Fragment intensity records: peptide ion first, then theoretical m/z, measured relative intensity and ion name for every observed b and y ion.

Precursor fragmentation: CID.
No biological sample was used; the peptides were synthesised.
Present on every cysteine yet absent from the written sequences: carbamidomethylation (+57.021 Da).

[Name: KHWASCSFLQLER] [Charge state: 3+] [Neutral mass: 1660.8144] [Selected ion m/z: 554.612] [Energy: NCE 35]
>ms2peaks
545.304 [999] <y4>
658.388 [519] <y5>
623.295 [350] <b10 2+>
417.246 [320] <y3>
502.724 [320] <b8 2+>
446.748 [280] <y7 2+>
679.837 [180] <b11 2+>
526.763 [130] <y8 2+>
698.838 [130] <y11 2+>
744.359 [130] <b12 2+>
304.162 [110] <y2>
429.190 [100] <b7 2+>
805.457 [100] <y6>
892.489 [100] <y7>
329.698 [90] <y5 2+>
523.278 [90] <b4>
175.119 [60] <y1>
1004.441 [60] <b8>
385.674 [50] <b6 2+>
403.232 [50] <y6 2+>
452.240 [50] <b3>
570.279 [50] <y9 2+>
767.367 [50] <y12 2+>
857.372 [50] <b7>
266.161 [40] <b2>
605.798 [40] <y10 2+>
610.310 [40] <b5>
770.340 [40] <b6>
262.142 [20] <b4 2+>
273.156 [20] <y4 2+>
559.266 [20] <b9 2+>
1117.525 [20] <b9>
1052.519 [10] <y8>
1139.551 [10] <y9>

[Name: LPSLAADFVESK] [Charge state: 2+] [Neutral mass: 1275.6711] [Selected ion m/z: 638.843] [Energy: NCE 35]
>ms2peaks
582.301 [999] <y11 2+>
866.425 [629] <y8>
795.388 [470] <y7>
1066.542 [360] <y10>
724.351 [180] <y6>
979.509 [160] <y9>
609.324 [150] <y5>
1043.541 [100] <b10>
234.145 [80] <y2>
298.176 [80] <b3>
482.297 [70] <b5>
668.361 [70] <b7>
411.260 [60] <b4>
1163.594 [50] <y11>
211.144 [40] <b2>
363.187 [40] <y3>
462.256 [40] <y4>
553.334 [40] <b6>
914.498 [30] <b9>
533.774 [20] <y10 2+>
815.430 [20] <b8>

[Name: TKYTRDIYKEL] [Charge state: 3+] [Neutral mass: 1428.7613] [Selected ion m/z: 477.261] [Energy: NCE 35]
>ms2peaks
600.817 [999] <y9 2+>
650.362 [230] <b5>
439.740 [161] <b7 2+>
585.319 [126] <b9 2+>
519.285 [103] <y8 2+>
230.150 [92] <b2>
468.761 [80] <y7 2+>
665.387 [80] <y5>
521.272 [69] <b8 2+>
383.198 [57] <b6 2+>
664.864 [46] <y10 2+>
393.213 [34] <b3>
552.303 [34] <y4>
197.110 [23] <b3 2+>
261.145 [23] <y2>
389.239 [23] <y3>
1041.536 [23] <b8>
195.123 [11] <y3 2+>
390.711 [11] <y6 2+>

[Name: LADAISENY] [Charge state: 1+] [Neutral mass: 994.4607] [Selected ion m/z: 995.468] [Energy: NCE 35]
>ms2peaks
814.394 [999] <b8>
700.351 [809] <b7>
484.277 [789] <b5>
512.199 [340] <y4>
371.193 [330] <b4>
625.283 [230] <y5>
571.309 [190] <b6>
811.347 [150] <y7>
300.155 [140] <b3>
696.320 [110] <y6>
296.124 [60] <y2>
425.167 [10] <y3>

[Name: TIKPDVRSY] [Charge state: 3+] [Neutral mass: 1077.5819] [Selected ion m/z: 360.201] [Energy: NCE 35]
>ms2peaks
432.732 [999] <y7 2+>
489.274 [320] <y8 2+>
736.362 [110] <y6>
425.214 [70] <y3>
215.139 [50] <b2>
269.113 [30] <y2>
278.160 [30] <b5 2+>
368.685 [30] <y6 2+>
440.287 [30] <b4>
449.261 [30] <b8 2+>
524.283 [30] <y4>
182.081 [20] <y1>
405.745 [20] <b7 2+>
555.314 [20] <b5>
343.234 [10] <b3>

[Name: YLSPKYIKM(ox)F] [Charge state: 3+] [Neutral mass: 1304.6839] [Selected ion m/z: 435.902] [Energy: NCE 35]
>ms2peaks
515.276 [999] <y8 2+>
571.818 [140] <y9 2+>
277.155 [110] <b2>
423.233 [50] <y6 2+>
471.760 [40] <y7 2+>
359.186 [30] <y5 2+>
717.364 [30] <y5>
166.086 [20] <y1>
313.122 [20] <y2>
441.217 [20] <y3>
554.301 [20] <y4>
295.171 [10] <b5 2+>
364.187 [10] <b3>
570.810 [10] <b9 2+>
589.334 [10] <b5>

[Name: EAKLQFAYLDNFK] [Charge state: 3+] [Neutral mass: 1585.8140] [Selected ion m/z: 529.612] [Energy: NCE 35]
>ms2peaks
799.398 [999] <y6>
400.203 [474] <y6 2+>
636.335 [474] <y5>
523.251 [422] <y4>
435.721 [124] <y7 2+>
318.671 [113] <y5 2+>
394.719 [103] <b7 2+>
509.256 [93] <y8 2+>
870.436 [72] <y7>
476.250 [62] <b8 2+>
408.224 [41] <y3>
788.430 [31] <b7>
717.393 [21] <b6>
590.306 [10] <b10 2+>
1017.504 [10] <y8>

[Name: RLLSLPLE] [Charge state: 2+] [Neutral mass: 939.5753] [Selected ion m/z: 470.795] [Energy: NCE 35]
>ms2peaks
583.393 [999] <b5>
358.197 [839] <y3>
793.529 [450] <b7>
340.726 [270] <b6 2+>
397.268 [140] <b7 2+>
148.060 [120] <y1>
383.277 [90] <b3>
261.145 [30] <y2>
558.313 [20] <y5>
680.445 [20] <b6>

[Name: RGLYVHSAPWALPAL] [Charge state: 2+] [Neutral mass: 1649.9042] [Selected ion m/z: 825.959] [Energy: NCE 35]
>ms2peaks
676.367 [999] <b12 2+>
1351.727 [969] <b12>
619.825 [839] <b11 2+>
760.412 [440] <b14 2+>
884.474 [370] <b8>
300.192 [250] <y3>
767.445 [220] <y7>
724.893 [200] <b13 2+>
1238.643 [140] <b11>
584.307 [100] <b10 2+>
726.405 [100] <b6>
413.276 [70] <y4>
589.346 [70] <b5>
1062.573 [70] <y10>
1167.606 [70] <b10>
662.856 [60] <y12 2+>
813.437 [40] <b7>
838.482 [20] <y8>
925.514 [20] <y9>
1161.641 [20] <y11>
1324.705 [20] <y12>
442.741 [10] <b8 2+>
490.277 [10] <b4>
491.267 [10] <b9 2+>
581.324 [10] <y11 2+>
670.392 [10] <y6>
981.526 [10] <b9>

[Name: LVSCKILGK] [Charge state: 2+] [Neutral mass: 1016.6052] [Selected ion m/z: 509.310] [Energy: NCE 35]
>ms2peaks
805.460 [999] <y7>
403.234 [559] <y7 2+>
452.768 [300] <y8 2+>
213.160 [130] <b2>
814.486 [120] <b7>
317.218 [90] <y3>
430.302 [90] <y4>
701.401 [90] <b6>
718.428 [90] <y6>
204.134 [80] <y2>
871.507 [60] <b8>
460.222 [50] <b4>
558.397 [50] <y5>
588.317 [50] <b5>
436.257 [40] <b8 2+>
147.113 [30] <y1>
300.192 [30] <b3>
904.528 [30] <y8>
294.662 [20] <b5 2+>
359.718 [20] <y6 2+>
407.746 [20] <b7 2+>
215.655 [10] <y4 2+>
351.204 [10] <b6 2+>

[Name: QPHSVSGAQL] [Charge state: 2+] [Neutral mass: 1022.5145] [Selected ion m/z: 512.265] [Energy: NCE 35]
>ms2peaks
446.717 [999] <b9 2+>
382.688 [158] <b8 2+>
764.369 [146] <b8>
260.160 [85] <y2>
475.251 [73] <y5>
388.219 [49] <y4>
549.278 [49] <b5>
636.310 [37] <b6>
892.427 [37] <b9>

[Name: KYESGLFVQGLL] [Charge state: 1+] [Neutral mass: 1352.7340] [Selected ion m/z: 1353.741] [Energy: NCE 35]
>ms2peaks
1222.647 [999] <b11>
924.483 [529] <b8>
1052.541 [450] <b9>
825.414 [200] <b7>
678.346 [130] <b6>
1109.563 [130] <b10>
1225.646 [50] <y11>
933.540 [30] <y9>
789.487 [20] <y7>
1062.583 [20] <y10>
421.208 [10] <b3>
676.403 [10] <y6>
846.508 [10] <y8>

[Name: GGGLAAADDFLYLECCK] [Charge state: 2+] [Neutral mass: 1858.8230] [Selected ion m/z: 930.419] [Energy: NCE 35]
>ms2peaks
872.364 [999] <y6>
709.301 [749] <y5>
1433.608 [719] <y11>
596.217 [639] <y4>
1362.570 [629] <y10>
1264.621 [529] <b13>
1504.645 [460] <y12>
1393.663 [450] <b14>
988.473 [430] <b11>
1151.537 [390] <b12>
1247.543 [360] <y9>
985.448 [330] <y7>
467.174 [300] <y3>
1132.517 [220] <y8>
873.397 [200] <y15 2+>
875.389 [170] <b10>
1575.682 [170] <y13>
427.230 [130] <b6>
728.321 [110] <b9>
788.345 [90] <y13 2+>
498.267 [80] <b7>
613.294 [80] <b8>
1553.694 [80] <b15>
356.193 [70] <b5>
307.143 [60] <y2>
1713.725 [60] <b16>
844.887 [50] <y14 2+>
901.908 [50] <y16 2+>
752.826 [20] <y12 2+>
285.156 [10] <b4>

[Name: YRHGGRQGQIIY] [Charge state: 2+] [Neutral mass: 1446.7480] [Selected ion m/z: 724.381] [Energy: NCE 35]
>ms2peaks
642.850 [999] <y11 2+>
1128.591 [919] <y10>
633.844 [484] <b11 2+>
991.532 [343] <y9>
577.302 [323] <b10 2+>
457.231 [303] <b3>
320.172 [262] <b2>
520.760 [151] <b9 2+>
564.799 [101] <y10 2+>
934.510 [71] <y8>
364.191 [50] <b6 2+>
428.220 [50] <b7 2+>
439.248 [30] <y7 2+>
514.252 [30] <b4>
571.274 [30] <b5>
877.489 [30] <y7>
295.165 [20] <y2>
408.249 [20] <y3>
496.270 [20] <y9 2+>
593.329 [20] <y5>
912.455 [20] <b8>
727.375 [10] <b6>
855.433 [10] <b7>
1040.513 [10] <b9>